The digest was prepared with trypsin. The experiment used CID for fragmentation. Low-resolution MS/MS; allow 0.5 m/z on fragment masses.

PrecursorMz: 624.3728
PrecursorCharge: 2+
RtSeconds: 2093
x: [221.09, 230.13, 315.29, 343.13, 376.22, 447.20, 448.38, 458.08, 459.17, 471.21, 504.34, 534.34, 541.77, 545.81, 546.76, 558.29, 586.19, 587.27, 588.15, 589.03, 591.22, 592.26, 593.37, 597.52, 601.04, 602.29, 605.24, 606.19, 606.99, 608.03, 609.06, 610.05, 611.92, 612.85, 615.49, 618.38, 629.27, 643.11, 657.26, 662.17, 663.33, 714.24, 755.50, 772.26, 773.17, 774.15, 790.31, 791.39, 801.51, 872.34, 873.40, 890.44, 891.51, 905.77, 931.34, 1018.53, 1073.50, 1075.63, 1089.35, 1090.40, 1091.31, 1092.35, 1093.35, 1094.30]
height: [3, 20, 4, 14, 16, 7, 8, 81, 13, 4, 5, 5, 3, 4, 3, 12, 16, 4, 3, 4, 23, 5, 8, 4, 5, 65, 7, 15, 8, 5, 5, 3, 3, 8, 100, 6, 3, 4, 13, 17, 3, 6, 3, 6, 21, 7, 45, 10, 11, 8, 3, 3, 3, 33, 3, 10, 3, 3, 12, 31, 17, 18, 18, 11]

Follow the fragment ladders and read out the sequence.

The neutral mass calculated from the precursor m/z 624.3728 and charge 2+ is 1246.731 Da.

Reading the y ions from the C-terminus, with water plus a proton (19.018) as the start:
y1 376.22: +357.20 = K(+229.16)
y2 447.20: +70.98 = A
y3 534.34: +87.14 = S
y4 591.22: +56.88 = G
y5 662.17: +70.95 = A
y6 790.31: +128.14 = Q
Beyond the last y ion, up to the whole peptide (MH+): 457.43 = a gap that fits D + L/I, or E + V, or M + P, or N + N, after taking off the terminal +229.16 (order open)

We read the b series from the N-terminus, starting from a proton (1.007):
b1 343.13: +342.12 = L/I with the terminal +229.16
b2 458.08: +114.95 = D
b3 586.19: +128.11 = Q
b4 657.26: +71.07 = A
b5 714.24: +56.98 = G
b6 801.51: +87.27 = S
b7 872.34: +70.83 = A
From the end of the b ladder to the whole peptide (MH+, less water): 357.39 = K(+229.16)

Result: [+229.1629]-LDQAGSAK[+229.1629], 1246.729 Da (calculated). These steps cannot tell L from I.

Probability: 99%
Peak assignments:
376.22 y1
447.20 y2
534.34 y3
591.22 y4
662.17 y5
790.31 y6
343.13 b1
458.08 b2
586.19 b3
657.26 b4
714.24 b5
801.51 b6
872.34 b7
772.26 y6-H2O
558.29 a3
629.27 a4
773.17 y6-NH3 or a6
615.49 precursor-H2O^2
459.17 b2 isotope
587.27 b3 isotope
592.26 y4 isotope
663.33 y5 isotope
791.39 y6 isotope
873.40 b7 isotope